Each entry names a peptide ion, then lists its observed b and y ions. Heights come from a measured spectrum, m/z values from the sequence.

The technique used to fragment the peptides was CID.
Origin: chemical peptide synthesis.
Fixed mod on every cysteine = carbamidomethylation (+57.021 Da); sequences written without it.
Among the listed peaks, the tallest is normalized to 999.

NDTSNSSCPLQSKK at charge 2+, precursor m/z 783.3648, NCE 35
275.208|23 (y2)
331.125|12 (b3)
362.240|70 (y3)
490.298|70 (y4)
532.200|35 (b5)
603.382|12 (y5)
618.306|46 (y11²⁺)
619.232|81 (b6)
668.830|999 (y12²⁺)
700.435|314 (y6)
706.264|35 (b7)
710.312|35 (b13²⁺)
726.343|93 (y13²⁺)
860.466|128 (y7)
866.294|23 (b8)
947.498|232 (y8)
1034.530|267 (y9)
1076.431|46 (b10)
1148.573|93 (y10)
1204.490|23 (b11)
1235.605|70 (y11)
1291.522|12 (b12)
1336.653|12 (y12)
1419.617|46 (b13)

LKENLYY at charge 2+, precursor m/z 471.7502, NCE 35
182.081|480 (y1)
242.186|70 (b2)
243.140|10 (b4²⁺)
345.145|270 (y2)
371.229|20 (b3)
381.213|110 (b6²⁺)
458.229|40 (y3)
485.272|30 (b4)
572.271|10 (y4)
598.356|230 (b5)
701.314|90 (y5)
761.419|999 (b6)
829.409|40 (y6)

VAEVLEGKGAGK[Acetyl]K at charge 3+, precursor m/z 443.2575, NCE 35
171.113|100 (b2)
300.155|30 (b3)
344.211|50 (y7²⁺)
399.224|30 (b4)
408.732|30 (y8²⁺)
465.274|100 (y9²⁺)
502.298|20 (y5)
514.809|150 (y10²⁺)
579.330|999 (y11²⁺)
614.848|200 (y12²⁺)
641.350|10 (b6)

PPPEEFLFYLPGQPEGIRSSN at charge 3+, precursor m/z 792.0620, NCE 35
430.217|180 (y8²⁺)
463.226|130 (y4)
550.251|10 (b5)
571.283|999 (y11²⁺)
576.310|20 (y5)
627.826|130 (y12²⁺)
633.331|70 (y6)
697.319|50 (b6)
709.357|110 (y13²⁺)
762.374|70 (y7)
782.891|100 (y14²⁺)
810.403|60 (b7)
839.433|20 (y15²⁺)
859.427|549 (y8)
957.472|270 (b8)
987.485|30 (y9)
1034.531|90 (b18²⁺)
1042.010|20 (y18²⁺)
1044.507|40 (y10)
1078.047|10 (b19²⁺)
1090.537|10 (y19²⁺)
1120.535|280 (b9)
1121.563|340 (b20²⁺)
1141.560|380 (y11)
1233.619|599 (b10)
1254.644|30 (y12)
1515.752|70 (b13)

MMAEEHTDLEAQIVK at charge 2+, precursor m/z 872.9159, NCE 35
246.181|20 (y2)
263.088|30 (b2)
334.125|80 (b3)
359.265|110 (y3)
415.662|30 (b7²⁺)
458.261|500 (y8²⁺)
463.168|90 (b4)
473.176|300 (b8²⁺)
487.324|140 (y4)
508.785|10 (y9²⁺)
529.718|30 (b9²⁺)
558.361|380 (y5)
577.314|130 (y10²⁺)
592.211|80 (b5)
594.239|120 (b10²⁺)
629.758|140 (b11²⁺)
641.836|80 (y11²⁺)
687.404|250 (y6)
693.787|509 (b12²⁺)
706.357|230 (y12²⁺)
729.269|470 (b6)
741.875|949 (y13²⁺)
750.329|240 (b13²⁺)
799.863|50 (b14²⁺)
800.488|480 (y7)
807.396|220 (y14²⁺)
830.317|290 (b7)
915.515|519 (y8)
945.344|370 (b8)
1016.562|999 (y9)
1058.428|330 (b9)
1153.621|969 (y10)
1187.471|539 (b10)
1258.508|240 (b11)
1282.664|430 (y11)
1386.566|380 (b12)
1411.706|100 (y12)
1482.743|170 (y13)
1499.651|340 (b13)
1598.719|220 (b14)

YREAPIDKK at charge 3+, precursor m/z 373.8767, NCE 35
138.108|140 (y2²⁺)
147.113|70 (y1)
195.621|10 (y3²⁺)
225.111|50 (b3²⁺)
252.163|20 (y4²⁺)
260.629|200 (b4²⁺)
275.208|310 (y2)
300.689|639 (y5²⁺)
309.156|999 (b5²⁺)
320.172|60 (b2)
336.208|300 (y6²⁺)
365.698|80 (b6²⁺)
390.235|559 (y3)
400.729|20 (y7²⁺)
423.211|220 (b7²⁺)
449.214|569 (b3)
478.780|20 (y8²⁺)
487.259|40 (b8²⁺)
503.319|410 (y4)
520.251|899 (b4)
600.372|320 (y5)
617.304|50 (b5)
730.388|30 (b6)
845.415|180 (b7)

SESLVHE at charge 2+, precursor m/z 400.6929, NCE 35
148.060|10 (y1)
217.082|480 (b2)
285.119|60 (y2)
292.656|10 (y5²⁺)
304.114|50 (b3)
384.188|90 (y3)
417.198|20 (b4)
497.272|80 (y4)
516.266|20 (b5)
584.304|999 (y5)
653.325|30 (b6)

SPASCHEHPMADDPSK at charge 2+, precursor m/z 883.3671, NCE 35
331.198|509 (y3)
446.225|150 (y4)
503.192|40 (b5)
561.251|40 (y5)
567.726|20 (b10²⁺)
632.289|90 (y6)
640.251|30 (b6)
712.290|30 (y12²⁺)
718.272|150 (b13²⁺)
755.806|320 (y13²⁺)
763.329|30 (y7)
766.798|10 (b14²⁺)
769.293|250 (b7)
791.325|190 (y14²⁺)
810.314|60 (b15²⁺)
839.851|60 (y15²⁺)
860.382|599 (y8)
906.352|330 (b8)
997.441|230 (y9)
1126.483|160 (y10)
1134.446|80 (b10)
1205.483|70 (b11)
1263.542|120 (y11)
1320.510|420 (b12)
1423.573|60 (y12)
1435.536|999 (b13)
1510.605|50 (y13)

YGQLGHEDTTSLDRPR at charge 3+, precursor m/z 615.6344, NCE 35
214.640|80 (y3²⁺)
221.092|20 (b2)
272.172|30 (y2)
349.151|130 (b3)
428.273|60 (y3)
462.235|60 (b4)
473.259|310 (y8²⁺)
501.220|10 (b9²⁺)
519.256|30 (b5)
530.773|100 (y9²⁺)
543.300|30 (y4)
551.744|20 (b10²⁺)
595.294|150 (y10²⁺)
656.384|30 (y5)
663.823|250 (y11²⁺)
692.334|999 (y12²⁺)
748.876|569 (y13²⁺)
785.358|20 (b7)
787.366|20 (b14²⁺)
812.906|80 (y14²⁺)
835.892|20 (b15²⁺)
841.416|160 (y15²⁺)
900.385|100 (b8)
945.511|20 (y8)
1417.623|40 (b13)

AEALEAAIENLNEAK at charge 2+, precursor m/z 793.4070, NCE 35
272.124|50 (b3)
347.193|80 (y3)
385.208|90 (b4)
461.235|320 (y4)
514.251|140 (b5)
574.320|100 (y5)
585.288|240 (b6)
656.325|539 (b7)
657.849|90 (y12²⁺)
688.362|659 (y6)
693.367|80 (y13²⁺)
769.409|729 (b8)
817.405|999 (y7)
898.452|430 (b9)
930.489|729 (y8)
1001.526|529 (y9)
1012.495|90 (b10)
1072.563|480 (y10)
1125.579|410 (b11)
1201.606|260 (y11)
1239.622|170 (b12)
1314.690|40 (y12)
1368.664|270 (b13)
1385.727|20 (y13)
1439.701|140 (b14)

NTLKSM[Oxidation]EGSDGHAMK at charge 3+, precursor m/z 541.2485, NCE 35
216.098|93 (b2)
243.628|46 (y4²⁺)
272.658|23 (b5²⁺)
278.153|70 (y2)
329.182|116 (b3)
346.176|70 (b6²⁺)
349.190|93 (y3)
373.169|70 (y7²⁺)
401.679|418 (y8²⁺)
410.697|139 (b7²⁺)
439.208|23 (b8²⁺)
457.277|232 (b4)
466.201|441 (y9²⁺)
482.724|93 (b9²⁺)
486.249|93 (y4)
568.748|70 (b11²⁺)
583.234|279 (y11²⁺)
637.278|93 (b12²⁺)
647.282|186 (y12²⁺)
658.298|139 (y6)
672.796|279 (b13²⁺)
691.344|302 (b6)
703.824|999 (y13²⁺)
738.316|209 (b14²⁺)
745.330|349 (y7)
754.348|232 (y14²⁺)
802.351|279 (y8)
820.387|93 (b7)
931.394|139 (y9)

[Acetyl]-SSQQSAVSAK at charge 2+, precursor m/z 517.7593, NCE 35
147.113|10 (y1)
217.082|30 (b2)
218.150|80 (y2)
238.147|10 (y5²⁺)
281.663|20 (y6²⁺)
305.182|979 (y3)
345.140|110 (b3)
404.250|230 (y4)
409.722|190 (y8²⁺)
453.238|889 (y9²⁺)
473.199|390 (b4)
475.287|280 (y5)
560.231|160 (b5)
562.320|440 (y6)
631.268|210 (b6)
690.378|470 (y7)
730.337|999 (b7)
817.369|140 (b8)
818.437|80 (y8)
888.406|70 (b9)
905.469|40 (y9)

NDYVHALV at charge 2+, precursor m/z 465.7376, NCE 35
230.077|268 (b2)
231.170|783 (y2)
302.207|41 (y3)
350.656|82 (b6²⁺)
393.140|999 (b3)
407.198|556 (b7²⁺)
408.716|51 (y7²⁺)
439.266|165 (y4)
492.209|62 (b4)
538.335|340 (y5)
629.268|31 (b5)
700.305|484 (b6)
701.398|721 (y6)
813.389|618 (b7)
816.425|51 (y7)

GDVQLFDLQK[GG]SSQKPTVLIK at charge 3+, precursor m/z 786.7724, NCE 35
272.124|30 (b3)
373.281|20 (y3)
400.183|30 (b4)
507.321|30 (y9²⁺)
513.267|90 (b5)
550.837|60 (y10²⁺)
660.335|40 (b6)
670.450|70 (y6)
671.906|110 (y11²⁺)
673.341|20 (b11²⁺)
735.936|110 (y12²⁺)
775.362|40 (b7)
792.478|70 (y13²⁺)
798.545|20 (y7)
849.991|380 (y14²⁺)
888.446|30 (b8)
923.525|809 (y15²⁺)
926.603|20 (y8)
980.067|999 (y16²⁺)
1013.635|20 (y9)
1016.505|20 (b9)
1044.097|110 (y17²⁺)
1050.060|20 (b18²⁺)
1093.631|20 (y18²⁺)
1100.667|30 (y10)
1106.602|30 (b19²⁺)
1258.643|10 (b10)